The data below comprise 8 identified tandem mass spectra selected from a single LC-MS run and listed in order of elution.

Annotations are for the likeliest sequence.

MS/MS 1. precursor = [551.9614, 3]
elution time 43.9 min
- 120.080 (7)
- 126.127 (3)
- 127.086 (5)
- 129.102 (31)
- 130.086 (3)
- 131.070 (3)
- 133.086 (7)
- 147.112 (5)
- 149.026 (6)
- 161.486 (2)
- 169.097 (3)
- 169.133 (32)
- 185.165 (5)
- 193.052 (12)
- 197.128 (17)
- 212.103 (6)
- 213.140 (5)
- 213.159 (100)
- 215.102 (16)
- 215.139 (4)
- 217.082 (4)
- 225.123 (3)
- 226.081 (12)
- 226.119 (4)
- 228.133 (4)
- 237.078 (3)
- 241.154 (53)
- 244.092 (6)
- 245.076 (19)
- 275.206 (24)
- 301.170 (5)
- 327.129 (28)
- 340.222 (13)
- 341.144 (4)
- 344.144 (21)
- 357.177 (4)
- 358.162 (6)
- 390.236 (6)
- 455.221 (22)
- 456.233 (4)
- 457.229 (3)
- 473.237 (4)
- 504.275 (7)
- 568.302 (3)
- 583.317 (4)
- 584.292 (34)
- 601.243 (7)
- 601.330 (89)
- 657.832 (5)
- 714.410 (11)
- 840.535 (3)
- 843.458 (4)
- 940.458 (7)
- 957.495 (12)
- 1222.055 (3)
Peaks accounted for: y1 +K = 147.112, y2 +K = 275.206, y3 +D = 390.236, y4 +N = 504.275, y5 +P = 601.330, y5(2+) = 301.170, y6 +L = 714.410, y7 +E = 843.458, y8 +N = 957.495, y11(2+) +DEL = 657.832, b2 +[+26.0157]-TI = 241.154, b3 +V = 340.222, b5 +DE = 584.292, b8 +LNE = 940.458, y1-H2O = 129.102, y1-NH3 = 130.086, y5-H2O = 583.317, a2 = 213.159, internal PN = 212.103, internal VD = 215.102, internal DE-CO = 217.082, internal NE-H2O = 226.081, internal LN = 228.133, internal NE = 244.092, internal DE = 245.076, internal PND = 327.129, internal VDE = 344.144, internal ELN = 357.177, internal DEL = 358.162, internal PNDK = 455.221, internal IVDE = 457.229
Rank 1: [+26.0157]-TIVDELNELPNDKK (0.90)

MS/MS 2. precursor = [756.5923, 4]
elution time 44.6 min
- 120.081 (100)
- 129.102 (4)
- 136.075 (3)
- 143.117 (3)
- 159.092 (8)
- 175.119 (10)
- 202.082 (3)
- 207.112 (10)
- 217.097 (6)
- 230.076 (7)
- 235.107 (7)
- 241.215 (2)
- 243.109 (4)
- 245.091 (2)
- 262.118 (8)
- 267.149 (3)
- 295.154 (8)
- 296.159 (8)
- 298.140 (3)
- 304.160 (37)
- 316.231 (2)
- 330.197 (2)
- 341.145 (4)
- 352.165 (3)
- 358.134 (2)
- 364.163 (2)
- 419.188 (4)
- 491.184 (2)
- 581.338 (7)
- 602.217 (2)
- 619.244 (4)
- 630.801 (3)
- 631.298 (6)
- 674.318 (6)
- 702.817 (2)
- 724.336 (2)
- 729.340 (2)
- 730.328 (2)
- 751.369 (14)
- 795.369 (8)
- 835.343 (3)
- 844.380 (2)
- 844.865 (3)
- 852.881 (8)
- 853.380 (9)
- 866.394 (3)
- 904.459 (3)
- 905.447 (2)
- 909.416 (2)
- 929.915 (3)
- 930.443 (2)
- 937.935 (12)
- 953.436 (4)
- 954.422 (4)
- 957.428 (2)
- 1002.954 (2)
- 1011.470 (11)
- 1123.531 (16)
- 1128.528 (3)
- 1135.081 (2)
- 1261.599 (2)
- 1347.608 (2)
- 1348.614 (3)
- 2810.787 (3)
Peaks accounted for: y1 +R = 175.119, y2 +E = 304.160, y3 +D = 419.188, y6 +GFK = 751.369, y7 +D = 866.394, y8 +S = 953.436, y10 +GL = 1123.531, y11(2+) +H = 630.801, y12 +S = 1347.608, y12(2+) = 674.318, y14(2+) +NQ = 795.369, y15(2+) +D = 852.881, y16(2+) +I = 909.416, y17(2+) +G = 937.935, y18(2+) +F = 1011.470, y20(2+) +SF = 1128.528, y22(3+) +QF = 844.380, b2 +FN = 262.118, b4 +DN = 491.184, b5 +Q = 619.244, y13-H2O(2+) = 729.340, y18-NH3(2+) = 1002.954, b2-NH3 = 245.091, b5-NH3 = 602.217, b7-H2O = 835.343, internal ND-CO = 202.082, internal FS-CO = 207.112, internal FS-H2O = 217.097, internal ND = 230.076, internal FS = 235.107, internal NQ = 243.109, internal FFG = 352.165, internal DNQ = 358.134, imm. F = 120.081, y11(2+) M+1 = 631.298, y15(2+) M+1 = 853.380, y12 M+1 = 1348.614
Rank 1: FNDNQFSFFGIDNQSHGLSDGFKDER with an M+2 precursor (0.99)

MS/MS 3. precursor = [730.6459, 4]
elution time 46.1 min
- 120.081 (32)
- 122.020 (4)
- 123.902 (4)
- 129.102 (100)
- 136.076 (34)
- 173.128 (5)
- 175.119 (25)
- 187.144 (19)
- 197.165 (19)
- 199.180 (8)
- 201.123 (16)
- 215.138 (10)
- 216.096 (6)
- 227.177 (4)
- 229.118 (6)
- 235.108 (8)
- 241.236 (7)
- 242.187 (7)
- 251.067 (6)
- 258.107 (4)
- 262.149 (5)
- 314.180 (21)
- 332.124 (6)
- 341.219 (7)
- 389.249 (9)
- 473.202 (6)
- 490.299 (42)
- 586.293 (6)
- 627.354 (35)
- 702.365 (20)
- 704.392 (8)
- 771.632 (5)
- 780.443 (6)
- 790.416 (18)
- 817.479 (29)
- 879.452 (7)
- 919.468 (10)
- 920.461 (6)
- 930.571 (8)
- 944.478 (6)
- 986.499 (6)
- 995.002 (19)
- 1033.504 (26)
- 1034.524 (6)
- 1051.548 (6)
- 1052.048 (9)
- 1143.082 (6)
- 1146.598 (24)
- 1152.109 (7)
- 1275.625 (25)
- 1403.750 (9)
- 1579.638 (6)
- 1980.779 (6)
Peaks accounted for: y1 +R = 175.119, y3 +TI = 389.249, y4 +T = 490.299, y5 +H = 627.354, y5(2+) = 314.180, y6 +Y = 790.416, y7 +E = 919.468, y8 +N = 1033.504, y9 +L = 1146.598, y10 +E = 1275.625, y11 +K = 1403.750, y11(2+) = 702.365, y15(2+) = 944.478, y16(2+) +T = 995.002, y17(2+) +L = 1051.548, b2 +KL = 242.187, b6 = 704.392, b7 +L = 817.479, b8 +L = 930.571, y16-NH3(2+) = 986.499, y19-NH3(2+) = 1143.082, internal SL-CO = 173.128, internal LT-CO = 187.144, internal LL-CO = 199.180, internal SL = 201.123, internal LT = 215.138, internal TN = 216.096, internal LL = 227.177, internal LD = 229.118, internal FS = 235.108, internal QE = 258.107, imm. F = 120.081, imm. Y = 136.076, y17(2+) M+1 = 1052.048
Rank 1: KLLDFSLLTNQEIKELNEYHTTIR with an M+1 precursor (0.99)

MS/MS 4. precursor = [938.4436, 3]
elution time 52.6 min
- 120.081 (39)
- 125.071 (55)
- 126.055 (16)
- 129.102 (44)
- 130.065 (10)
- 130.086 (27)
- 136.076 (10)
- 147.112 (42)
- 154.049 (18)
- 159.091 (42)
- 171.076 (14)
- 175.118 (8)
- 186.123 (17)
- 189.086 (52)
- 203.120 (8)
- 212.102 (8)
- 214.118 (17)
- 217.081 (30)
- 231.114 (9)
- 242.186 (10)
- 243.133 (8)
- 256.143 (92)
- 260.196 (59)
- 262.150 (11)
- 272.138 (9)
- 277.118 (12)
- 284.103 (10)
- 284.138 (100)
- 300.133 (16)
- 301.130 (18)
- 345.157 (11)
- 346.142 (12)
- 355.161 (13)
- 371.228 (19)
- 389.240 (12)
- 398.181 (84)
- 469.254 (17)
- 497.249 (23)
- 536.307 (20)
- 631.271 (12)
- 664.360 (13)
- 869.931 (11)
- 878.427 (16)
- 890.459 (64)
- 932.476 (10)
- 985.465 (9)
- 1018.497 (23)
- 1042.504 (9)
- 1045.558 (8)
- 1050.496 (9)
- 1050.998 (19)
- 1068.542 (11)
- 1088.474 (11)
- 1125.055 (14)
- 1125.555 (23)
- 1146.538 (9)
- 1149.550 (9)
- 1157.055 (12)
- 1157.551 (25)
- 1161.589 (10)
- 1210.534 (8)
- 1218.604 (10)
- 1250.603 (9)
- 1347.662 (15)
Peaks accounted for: y1 +K = 147.112, y2 +L = 260.196, y3 +E = 389.240, y4 +F = 536.307, y5 +Q = 664.360, y7 +PE = 890.459, y9 +RD = 1161.589, y10 +W = 1347.662, y13(2+) +MFL = 869.931, y16(2+) +M[+15.9949]VD = 1050.496, y18(2+) +NV = 1157.055, b2 +SE = 217.081, y1-H2O = 129.102, y1-NH3 = 130.086, y2-H2O = 242.186, y3-H2O = 371.228, y16-CH4SO(2+) = 1018.497, y18-CH4SO(2+) = 1125.055, a2 = 189.086, internal VDM = 346.142, internal PEQ = 355.161, internal PWN = 398.181, internal PWNV = 497.249, internal PEQFE = 631.271, imm. F = 120.081, imm. W = 159.091, y16(2+) M+1 = 1050.998, y18-CH4SO(2+) M+1 = 1125.555, y18(2+) M+1 = 1157.551
Rank 1: SEPWNVM[+15.9949]VDMFLWRDPEQFELK with an M+1 precursor (0.90); SEPWNVMVDM[+15.9949]FLWRDPEQFELK with an M+1 precursor (0.05)

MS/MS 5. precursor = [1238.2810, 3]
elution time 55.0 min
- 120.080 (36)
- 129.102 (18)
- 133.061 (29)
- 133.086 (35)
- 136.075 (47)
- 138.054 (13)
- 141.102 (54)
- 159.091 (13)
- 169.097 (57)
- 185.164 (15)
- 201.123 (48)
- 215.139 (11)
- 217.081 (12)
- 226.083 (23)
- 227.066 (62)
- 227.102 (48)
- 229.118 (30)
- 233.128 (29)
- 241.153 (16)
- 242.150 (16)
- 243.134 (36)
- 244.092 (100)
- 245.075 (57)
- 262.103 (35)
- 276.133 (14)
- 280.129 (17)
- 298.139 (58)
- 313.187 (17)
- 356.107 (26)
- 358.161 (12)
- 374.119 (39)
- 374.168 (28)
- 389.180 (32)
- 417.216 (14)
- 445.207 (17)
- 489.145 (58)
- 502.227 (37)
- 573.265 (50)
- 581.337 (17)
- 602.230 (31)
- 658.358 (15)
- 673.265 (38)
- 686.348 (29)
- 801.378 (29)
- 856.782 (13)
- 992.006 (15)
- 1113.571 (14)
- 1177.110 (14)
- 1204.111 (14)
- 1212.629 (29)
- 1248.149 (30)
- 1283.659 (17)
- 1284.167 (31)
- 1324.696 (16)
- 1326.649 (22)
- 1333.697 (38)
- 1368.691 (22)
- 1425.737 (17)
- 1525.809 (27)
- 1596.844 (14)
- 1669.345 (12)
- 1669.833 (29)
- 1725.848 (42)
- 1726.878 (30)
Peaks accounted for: y1 +N = 133.061, y2 +E = 262.103, b2 +AP = 169.097, b3 +E = 298.139, b4 +F = 445.207, b5 +Q = 573.265, b6 +I = 686.348, b7 +D = 801.378, b13 = 1525.809, b14 +A = 1596.844, b15 +E = 1725.848, b17(2+) +KE = 992.006, b20(2+) +LEQ = 1177.110, b21(2+) +A = 1212.629, b22(2+) +A = 1248.149, b23(2+) +A = 1283.659, b25(2+) +VA = 1368.691, b30(2+) = 1669.345, y2-H2O = 244.092, y2-NH3 = 245.075, y3-NH3 = 358.161, y5-NH3 = 602.230, b3-H2O = 280.129, b21-NH3(2+) = 1204.111, b24-NH3(2+) = 1324.696, a2 = 141.102, a4 = 417.216, a6 = 658.358, internal ID-CO = 201.123, internal EL-CO = 215.139, internal PE = 227.102, internal ID = 229.118, internal QI = 242.150, internal EL = 243.134, internal FQ = 276.133, internal AAAV = 313.187, internal DEE-H2O = 356.107, internal DEE = 374.119, internal PEF = 374.168, internal DEED = 489.145, internal PEFQ = 502.227, imm. F = 120.080, b23(2+) M+1 = 1284.167, b30(2+) M+1 = 1669.833
Rank 1: APEFQIDLNIVREAEKELEQAAAVAIDEEDIEN with an M+1 precursor (0.99)

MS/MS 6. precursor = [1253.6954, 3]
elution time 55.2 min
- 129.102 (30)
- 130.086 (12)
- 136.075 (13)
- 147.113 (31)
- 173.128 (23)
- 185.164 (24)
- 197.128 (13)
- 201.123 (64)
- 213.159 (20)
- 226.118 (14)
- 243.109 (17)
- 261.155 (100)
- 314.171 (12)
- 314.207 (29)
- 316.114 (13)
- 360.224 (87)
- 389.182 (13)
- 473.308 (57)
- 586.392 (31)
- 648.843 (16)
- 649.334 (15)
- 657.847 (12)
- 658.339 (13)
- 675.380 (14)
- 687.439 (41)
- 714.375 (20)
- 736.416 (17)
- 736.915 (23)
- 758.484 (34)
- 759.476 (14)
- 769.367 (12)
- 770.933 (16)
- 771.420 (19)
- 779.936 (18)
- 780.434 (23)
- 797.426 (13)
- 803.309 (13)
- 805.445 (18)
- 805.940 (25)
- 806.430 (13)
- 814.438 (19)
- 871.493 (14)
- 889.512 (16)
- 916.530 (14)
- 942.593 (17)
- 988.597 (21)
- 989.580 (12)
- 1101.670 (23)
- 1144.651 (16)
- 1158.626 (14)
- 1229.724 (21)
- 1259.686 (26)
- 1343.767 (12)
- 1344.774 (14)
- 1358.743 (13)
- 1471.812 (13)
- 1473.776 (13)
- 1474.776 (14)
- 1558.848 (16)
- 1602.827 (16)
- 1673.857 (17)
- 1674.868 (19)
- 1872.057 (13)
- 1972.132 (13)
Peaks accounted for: y1 +K = 147.113, y2 +N = 261.155, y3 +V = 360.224, y4 +I = 473.308, y5 +L = 586.392, y6 +T = 687.439, y9 +ALA = 942.593, y11 +SD = 1144.651, y12 +D = 1259.686, y13 +V = 1358.743, y14 +D = 1473.776, y15 +E = 1602.827, y16 +A = 1673.857, b2 +SL = 201.123, b3 +L = 314.207, b8 = 889.512, b10 +VL = 1101.670, b11 +Q = 1229.724, b12 +N = 1343.767, b13 +Q = 1471.812, b13(2+) = 736.416, b14 +S = 1558.848, b14(2+) = 779.936, b17 +SLL = 1872.057, y1-H2O = 129.102, y1-NH3 = 130.086, b14-H2O(2+) = 770.933, b14-NH3(2+) = 771.420, b15-H2O(2+) = 814.438, a2 = 173.128, internal VL-CO = 185.164, internal PV = 197.128, internal VL = 213.159, internal QN = 243.109, internal IAE = 314.171, internal AED = 316.114, internal PVLEHV = 675.380, b13(2+) M+1 = 736.915, b14(2+) M+1 = 780.434, b12 M+1 = 1344.774, y14 M+1 = 1474.776, y16 M+1 = 1674.868
Rank 1: SLLPVLEHVLQNQSSLLVIAEDVDSDALATLIVNK with an M+2 precursor (0.99)

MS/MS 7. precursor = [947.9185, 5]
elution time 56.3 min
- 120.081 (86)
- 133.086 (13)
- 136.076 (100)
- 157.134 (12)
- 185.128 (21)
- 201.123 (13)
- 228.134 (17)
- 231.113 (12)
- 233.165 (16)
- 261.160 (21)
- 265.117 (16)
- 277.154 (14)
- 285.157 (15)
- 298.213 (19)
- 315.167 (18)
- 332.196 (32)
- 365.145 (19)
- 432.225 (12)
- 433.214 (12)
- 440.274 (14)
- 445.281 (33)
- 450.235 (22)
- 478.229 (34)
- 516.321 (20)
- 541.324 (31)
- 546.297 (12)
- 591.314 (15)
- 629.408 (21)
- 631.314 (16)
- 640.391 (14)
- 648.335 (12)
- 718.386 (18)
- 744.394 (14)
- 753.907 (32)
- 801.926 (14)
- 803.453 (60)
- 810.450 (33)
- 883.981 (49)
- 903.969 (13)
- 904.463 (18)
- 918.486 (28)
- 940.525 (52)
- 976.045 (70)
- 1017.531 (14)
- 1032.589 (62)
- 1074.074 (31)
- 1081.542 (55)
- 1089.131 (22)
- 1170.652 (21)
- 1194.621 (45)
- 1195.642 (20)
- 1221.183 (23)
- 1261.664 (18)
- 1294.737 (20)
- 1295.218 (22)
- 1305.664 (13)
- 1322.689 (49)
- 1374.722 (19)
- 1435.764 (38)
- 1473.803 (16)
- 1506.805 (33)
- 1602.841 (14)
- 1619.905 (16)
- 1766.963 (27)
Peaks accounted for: y3 +HRK = 440.274, y4 +T = 541.324, y5 +V = 640.391, y6 +Y = 803.453, y7 +D = 918.486, y8 +Y = 1081.542, y9 +I = 1194.621, y10 +Q = 1322.689, y11 +L = 1435.764, y11(2+) = 718.386, y12 +A = 1506.805, y12(2+) = 753.907, y13 +L = 1619.905, y13(2+) = 810.450, y14 +F = 1766.963, y14(2+) = 883.981, y15(2+) +I = 940.525, y16(2+) +A = 976.045, y17(2+) +I = 1032.589, y18(2+) +I = 1089.131, y19(2+) +Y = 1170.652, y20(2+) +T = 1221.183, b2 +IS = 201.123, b3 +N = 315.167, b4 +Y = 478.229, b5 +L = 591.314, b6 +G = 648.335, b12 = 1374.722, b13 +V = 1473.803, b14 +E = 1602.841, b14(2+) = 801.926, b16(2+) +FG = 903.969, b18(2+) +LN = 1017.531, b19(2+) +L = 1074.074, y10-NH3 = 1305.664, b7-NH3 = 744.394, a4 = 450.235, internal IA-CO = 157.134, internal IA = 185.128, internal LN = 228.134, internal LF-CO = 233.165, internal LF = 261.160, internal TY = 265.117, internal YL = 277.154, internal GLN = 285.157, internal IIA = 298.213, internal AIF = 332.196, internal SNY = 365.145, internal FGLN = 432.225, internal IAIF = 445.281, imm. F = 120.081, imm. Y = 136.076, b16(2+) M+1 = 904.463
Rank 1: ISNYLGIENKELVEFGLNLFTYIIAIFLALQIYDYVTHRK with an M+1 precursor (0.99)

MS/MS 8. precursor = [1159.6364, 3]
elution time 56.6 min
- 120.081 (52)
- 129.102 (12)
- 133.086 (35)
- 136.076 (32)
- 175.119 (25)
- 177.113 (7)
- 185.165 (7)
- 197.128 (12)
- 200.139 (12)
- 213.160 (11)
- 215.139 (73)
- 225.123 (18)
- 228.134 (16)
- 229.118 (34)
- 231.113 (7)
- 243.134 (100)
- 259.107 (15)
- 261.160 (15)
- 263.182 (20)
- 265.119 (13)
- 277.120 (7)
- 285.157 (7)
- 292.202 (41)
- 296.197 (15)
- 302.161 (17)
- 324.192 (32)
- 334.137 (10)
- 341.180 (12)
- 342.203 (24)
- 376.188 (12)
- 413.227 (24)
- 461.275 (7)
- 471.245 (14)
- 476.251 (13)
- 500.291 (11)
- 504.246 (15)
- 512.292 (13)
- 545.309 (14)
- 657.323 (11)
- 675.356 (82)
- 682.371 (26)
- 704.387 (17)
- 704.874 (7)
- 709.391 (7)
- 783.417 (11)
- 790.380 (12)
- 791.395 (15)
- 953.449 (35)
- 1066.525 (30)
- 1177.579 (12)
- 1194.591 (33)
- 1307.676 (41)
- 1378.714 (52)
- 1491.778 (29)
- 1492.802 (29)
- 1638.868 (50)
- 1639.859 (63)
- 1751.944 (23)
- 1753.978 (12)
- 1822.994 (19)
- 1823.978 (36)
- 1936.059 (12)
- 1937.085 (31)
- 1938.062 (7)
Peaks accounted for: y1 +R = 175.119, y3 +TH = 413.227, y4 +V = 512.292, y5 +Y = 675.356, y6 +D = 790.380, y7 +Y = 953.449, y8 +I = 1066.525, y9 +Q = 1194.591, y10 +L = 1307.676, y11 +A = 1378.714, y12 +L = 1491.778, y13 +F = 1638.868, y14 +I = 1751.944, y15 +A = 1822.994, y16 +I = 1936.059, b2 +EL = 243.134, b3 +V = 342.203, b4 +E = 471.245, y9-NH3 = 1177.579, b2-H2O = 225.123, b3-H2O = 324.192, b6-H2O = 657.323, a2 = 215.139, internal LV-CO = 185.165, internal LN-CO = 200.139, internal LV = 213.160, internal LN = 228.134, internal VE = 229.118, internal EF-H2O = 259.107, internal LF = 261.160, internal TY = 265.119, internal EF = 277.120, internal GLN = 285.157, internal EFG = 334.137, internal VEF = 376.188, internal YIIA = 461.275, internal NLFT = 476.251, imm. F = 120.081, imm. Y = 136.076, y13 M+1 = 1639.859
Rank 1: ELVEFGLNLFTYIIAIFLALQIYDYVTHR with an M+2 precursor (0.95)

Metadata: The sample under study is from Plasmodium falciparum 3D7. The digest was prepared with trypsin. The data come from Q Exactive HF.